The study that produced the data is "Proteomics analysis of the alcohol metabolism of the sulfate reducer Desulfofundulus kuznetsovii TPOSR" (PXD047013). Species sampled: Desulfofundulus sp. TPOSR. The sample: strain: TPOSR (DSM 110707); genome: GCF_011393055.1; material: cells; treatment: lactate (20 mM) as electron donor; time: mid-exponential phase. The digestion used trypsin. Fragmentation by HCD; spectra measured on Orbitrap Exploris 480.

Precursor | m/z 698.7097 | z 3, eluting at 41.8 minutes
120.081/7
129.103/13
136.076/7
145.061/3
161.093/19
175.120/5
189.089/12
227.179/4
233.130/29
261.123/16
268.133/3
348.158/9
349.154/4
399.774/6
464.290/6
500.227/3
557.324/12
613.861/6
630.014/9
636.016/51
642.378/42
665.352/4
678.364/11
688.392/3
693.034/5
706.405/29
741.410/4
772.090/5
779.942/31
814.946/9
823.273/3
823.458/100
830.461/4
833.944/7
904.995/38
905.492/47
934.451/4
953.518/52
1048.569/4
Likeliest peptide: TSPYSFQGLGEEGLRILAR
Assignment confidence: secure
Mass error: +8.0 ppm
Cleavages seen: 11 of 18
Precursor neutral mass: 2093.107 Da
Peak annotations:
- imm F, 120.081
- imm Y, 136.076
- a2, 161.093
- y1, 175.120
- b2, 189.089
- internal-IL, 227.179
- internal-PY-CO, 233.130
- internal-PY, 261.123
- b3-H2O, 268.133
- internal-SPY, 348.158
- y7(2+), 399.774
- y8(2+), 464.290
- y10(2+), 557.324
- y11(2+), 613.861
- y17(3+), 636.016
- y12(2+), 642.378
- precursor-NH3(3+), 693.034
- y13(2+), 706.405
- y14(2+), 779.942
- y15-NH3(2+), 814.946
- y15(2+), 823.458
- y16(2+), 904.995
- y16(2+) 13C, 905.492
- y17(2+), 953.518